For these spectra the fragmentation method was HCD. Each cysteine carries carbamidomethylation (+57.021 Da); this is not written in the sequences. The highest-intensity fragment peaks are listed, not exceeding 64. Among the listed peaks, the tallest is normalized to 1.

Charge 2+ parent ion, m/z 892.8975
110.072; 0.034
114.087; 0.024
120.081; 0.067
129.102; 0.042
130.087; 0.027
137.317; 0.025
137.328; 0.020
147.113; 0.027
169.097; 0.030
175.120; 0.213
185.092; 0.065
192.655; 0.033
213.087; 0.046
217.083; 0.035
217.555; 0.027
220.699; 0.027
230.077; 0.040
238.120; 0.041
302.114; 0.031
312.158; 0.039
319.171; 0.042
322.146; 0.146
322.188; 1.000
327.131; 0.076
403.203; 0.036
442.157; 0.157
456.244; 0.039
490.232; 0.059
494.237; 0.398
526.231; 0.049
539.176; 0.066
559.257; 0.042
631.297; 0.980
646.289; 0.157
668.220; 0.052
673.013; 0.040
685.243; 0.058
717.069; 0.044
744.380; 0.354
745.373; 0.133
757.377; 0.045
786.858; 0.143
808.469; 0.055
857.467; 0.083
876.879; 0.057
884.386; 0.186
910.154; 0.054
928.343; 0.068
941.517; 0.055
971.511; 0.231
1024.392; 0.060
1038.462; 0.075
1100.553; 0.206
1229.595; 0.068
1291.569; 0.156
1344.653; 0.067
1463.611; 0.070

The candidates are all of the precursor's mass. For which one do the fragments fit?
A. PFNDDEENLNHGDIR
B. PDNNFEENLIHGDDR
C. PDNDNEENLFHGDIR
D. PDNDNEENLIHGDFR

D fits best.

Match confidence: 0.99
Explained peaks:
110.07 → imm(H)
120.08 → imm(F)
175.12 → y1+
185.09 → a2+
213.09 → b2+
230.08 → int DN
322.19 → y2+
327.13 → b3+
442.16 → b4+
494.24 → y4+
539.18 → b5-NH3+
631.30 → y5+
646.29 → b11++
668.22 → b6-NH3+
685.24 → b6+
744.38 → y6+
786.86 → y13++
857.47 → y7+
884.39 → p-NH3++
971.51 → y8+
1024.39 → b9-NH3+
1100.55 → y9+
1229.60 → y10+
1291.57 → b11+
1463.61 → b13+